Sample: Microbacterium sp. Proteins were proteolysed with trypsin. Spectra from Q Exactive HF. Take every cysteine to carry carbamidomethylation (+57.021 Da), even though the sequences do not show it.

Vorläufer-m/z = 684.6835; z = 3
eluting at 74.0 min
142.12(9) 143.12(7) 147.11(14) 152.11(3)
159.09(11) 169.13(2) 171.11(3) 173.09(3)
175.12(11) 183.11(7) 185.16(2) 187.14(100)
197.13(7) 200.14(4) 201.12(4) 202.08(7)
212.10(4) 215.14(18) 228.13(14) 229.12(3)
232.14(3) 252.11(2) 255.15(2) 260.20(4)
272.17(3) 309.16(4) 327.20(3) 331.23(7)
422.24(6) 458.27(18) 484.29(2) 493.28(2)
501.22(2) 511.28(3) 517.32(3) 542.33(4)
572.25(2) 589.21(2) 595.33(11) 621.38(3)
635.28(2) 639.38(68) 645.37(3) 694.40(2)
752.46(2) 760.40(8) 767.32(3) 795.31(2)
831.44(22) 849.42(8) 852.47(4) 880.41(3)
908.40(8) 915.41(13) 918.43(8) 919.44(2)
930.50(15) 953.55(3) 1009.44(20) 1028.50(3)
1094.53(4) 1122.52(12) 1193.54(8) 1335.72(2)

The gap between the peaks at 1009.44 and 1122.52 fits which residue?
The distance between the peaks is 113.08, which fits the residue mass of leucine or isoleucine (L/I), 113.08.

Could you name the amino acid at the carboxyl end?
K = lysine.

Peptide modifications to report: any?
Nope.

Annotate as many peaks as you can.
y1 +K at 147.11 | y2 +L at 260.20 | y3 +A at 331.23 | y4 +W at 517.32 | y5 +Q at 645.37 | y6 +D at 760.40 | y7 +A at 831.44 | y8 +V at 930.50 | y15 2+ at 919.44 | b2 +TI at 215.14 | b7 at 849.42 | b8 +C at 1009.44 | b9 +I at 1122.52 | b2-H2O at 197.13 | a2 at 187.14 | a9 at 1094.53 | internal VA-CO at 143.12 | internal VA at 171.11 | imm W at 159.09

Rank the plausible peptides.
1) TIAERYDCIVADQWALK - good, 90%
Further peaks fit a co-eluting peptide: AGVVESGEADLASNIPPNLAK [z=3] - b3 at 228.13 | b4 at 327.20 | y5 at 542.33 | y6 at 639.38 | y7 at 752.46 | b10 at 915.41